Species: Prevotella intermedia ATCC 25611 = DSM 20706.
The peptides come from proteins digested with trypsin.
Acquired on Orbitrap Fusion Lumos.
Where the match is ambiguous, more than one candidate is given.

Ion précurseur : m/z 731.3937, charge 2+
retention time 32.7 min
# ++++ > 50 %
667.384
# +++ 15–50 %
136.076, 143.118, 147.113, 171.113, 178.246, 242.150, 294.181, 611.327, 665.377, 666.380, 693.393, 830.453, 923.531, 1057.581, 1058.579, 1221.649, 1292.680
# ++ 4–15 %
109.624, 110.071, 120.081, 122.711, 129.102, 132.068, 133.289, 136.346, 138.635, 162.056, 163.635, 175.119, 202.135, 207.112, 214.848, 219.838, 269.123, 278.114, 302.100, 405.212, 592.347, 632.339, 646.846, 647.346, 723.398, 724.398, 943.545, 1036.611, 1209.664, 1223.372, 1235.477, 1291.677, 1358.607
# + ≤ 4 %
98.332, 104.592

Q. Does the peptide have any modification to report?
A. No modifications to list.

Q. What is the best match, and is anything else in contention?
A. AVAYNIHTGLQFK
Reliability: 0.99

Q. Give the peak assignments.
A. 147.113 y1; 294.181 y2; 592.347 y5; 693.393 y6; 830.453 y7; 943.545 y8; 1057.581 y9; 1291.677 y11; 171.113 b2; 242.150 b3; 405.212 b4; 632.339 b6; 129.102 y1-H2O; 143.118 a2; 110.071 imm H; 120.081 imm F; 136.076 imm Y; 1292.680 y11 M+1